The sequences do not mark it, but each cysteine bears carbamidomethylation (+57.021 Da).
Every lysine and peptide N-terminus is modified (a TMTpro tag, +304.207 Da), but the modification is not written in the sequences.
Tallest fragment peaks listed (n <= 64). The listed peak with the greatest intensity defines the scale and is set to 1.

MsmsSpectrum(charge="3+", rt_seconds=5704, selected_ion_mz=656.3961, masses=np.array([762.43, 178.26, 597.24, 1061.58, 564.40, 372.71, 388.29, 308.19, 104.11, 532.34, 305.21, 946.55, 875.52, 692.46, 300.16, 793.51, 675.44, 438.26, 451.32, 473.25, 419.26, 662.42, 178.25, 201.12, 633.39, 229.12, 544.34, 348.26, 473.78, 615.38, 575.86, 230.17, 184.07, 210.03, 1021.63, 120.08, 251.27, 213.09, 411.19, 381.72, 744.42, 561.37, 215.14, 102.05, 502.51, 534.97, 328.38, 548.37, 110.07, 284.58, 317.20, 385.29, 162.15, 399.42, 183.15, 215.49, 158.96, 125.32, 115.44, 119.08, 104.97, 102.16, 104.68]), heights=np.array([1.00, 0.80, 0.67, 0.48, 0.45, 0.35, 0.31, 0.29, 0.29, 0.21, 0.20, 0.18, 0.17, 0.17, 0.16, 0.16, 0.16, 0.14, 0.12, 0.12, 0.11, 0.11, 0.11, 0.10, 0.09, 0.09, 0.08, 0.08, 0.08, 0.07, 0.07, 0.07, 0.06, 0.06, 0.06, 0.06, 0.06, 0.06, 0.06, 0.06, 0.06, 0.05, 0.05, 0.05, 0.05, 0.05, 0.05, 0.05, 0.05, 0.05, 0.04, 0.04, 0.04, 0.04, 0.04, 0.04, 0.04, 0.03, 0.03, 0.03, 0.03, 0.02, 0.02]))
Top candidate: NITEIADLTQKI (very high, 99%)
Elemental formula: C75[13C]14H153N17[15N]4O27; Calculated monoisotopic mass: 1966.1596 Da; Error: +3.5 ppm; Backbone bonds with an ion: 10 of 11; Organism: Mus musculus; Neutral mass: 1966.166 Da; Stretches of unproven order: K11-I12
Labelled peaks:
- y2 +KI, 564.40
- y3 +Q, 692.46
- y4 +T, 793.51
- y6 +DL, 1021.63
- b1 +N, 419.26
- b2 +I, 532.34
- b3 +T, 633.39
- b4 +E, 762.43
- b5 +I, 875.52
- b6 +A, 946.55
- b7 +D, 1061.58
- y3-17, 675.44
- b3-18, 615.38
- b4-18, 744.42
- internal IAD, 300.16
- internal TQK, 662.42
- imm(E), 102.05
- cleaved tag, 305.21

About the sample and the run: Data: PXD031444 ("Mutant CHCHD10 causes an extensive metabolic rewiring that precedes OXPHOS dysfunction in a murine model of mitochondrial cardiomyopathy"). Organism of origin: Mus musculus. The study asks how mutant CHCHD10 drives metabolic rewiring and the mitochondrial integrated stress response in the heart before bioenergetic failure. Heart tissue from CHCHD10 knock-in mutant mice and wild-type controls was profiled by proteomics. Heart tissue was minced, homogenized and lysed in 9 M urea, 50 mM Tris pH 8 with phosphatase and protease inhibitors. LC-MS/MS was run on an Orbitrap Fusion Lumos. Conditions of this sample: material: heart. Peptides were produced with trypsin as the protease. MS/MS on Orbitrap Fusion Lumos, fragmentation by HCD.